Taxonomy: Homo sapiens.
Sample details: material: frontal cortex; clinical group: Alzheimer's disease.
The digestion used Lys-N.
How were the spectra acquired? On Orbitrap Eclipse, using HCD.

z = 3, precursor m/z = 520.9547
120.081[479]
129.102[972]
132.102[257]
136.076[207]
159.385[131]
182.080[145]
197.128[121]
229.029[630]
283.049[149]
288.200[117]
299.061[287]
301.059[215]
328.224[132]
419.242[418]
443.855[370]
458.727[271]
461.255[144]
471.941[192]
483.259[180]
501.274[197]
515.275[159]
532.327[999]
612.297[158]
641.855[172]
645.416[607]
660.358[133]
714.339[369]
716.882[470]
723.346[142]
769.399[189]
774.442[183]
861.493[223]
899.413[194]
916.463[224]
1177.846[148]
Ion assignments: y4 532.327; y5 645.416; y12^2 716.882; y3 419.242; b8^2 458.727; y1 132.102; b8 916.463; y7 861.493; b8-17 899.413; b7-18 769.399; y6 774.442; b9^2 515.275; y2 288.200
Putative peptide: KNRETASELLMRL (confidence 99%)
Modifications: none; Theoretical neutral mass: 1559.8454 Da; Backbone bonds with an ion: 8 of 12; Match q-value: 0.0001; Protein: Spectrin beta chain, non-erythrocytic 1 (SPTBN1, Q01082); Species: Homo sapiens; Order taken from the database: N2-A6